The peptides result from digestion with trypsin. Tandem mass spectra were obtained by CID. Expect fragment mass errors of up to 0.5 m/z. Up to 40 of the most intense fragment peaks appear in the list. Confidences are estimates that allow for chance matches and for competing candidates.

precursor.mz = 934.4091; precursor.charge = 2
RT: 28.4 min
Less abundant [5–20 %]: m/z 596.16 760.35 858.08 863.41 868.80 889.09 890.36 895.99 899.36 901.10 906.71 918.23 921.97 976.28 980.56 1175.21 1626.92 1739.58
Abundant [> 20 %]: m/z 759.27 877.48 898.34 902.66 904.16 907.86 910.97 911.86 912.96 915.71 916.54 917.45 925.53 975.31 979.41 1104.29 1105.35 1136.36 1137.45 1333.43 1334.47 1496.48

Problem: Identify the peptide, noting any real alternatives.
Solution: KNEYGTAESEYGSGYGR
Certainty: 99%

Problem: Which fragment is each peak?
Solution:
mz,ion
596.16,y6
759.27,y7
760.35,y7 isotope
925.53,p-18^2+
975.31,y9
976.28,y9 isotope
1104.29,y10
1105.35,y10 isotope
1333.43,y13
1496.48,y14
1739.58,y16

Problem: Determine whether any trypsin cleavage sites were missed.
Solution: Missed after K1; count 1.

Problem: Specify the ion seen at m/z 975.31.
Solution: The peak at m/z 975.31 is the ion y9, which here means the last 9 residues (SEYGSGYGR), charge 1+.

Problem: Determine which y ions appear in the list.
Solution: y6, y7, y9, y10, y13, y14 and y16.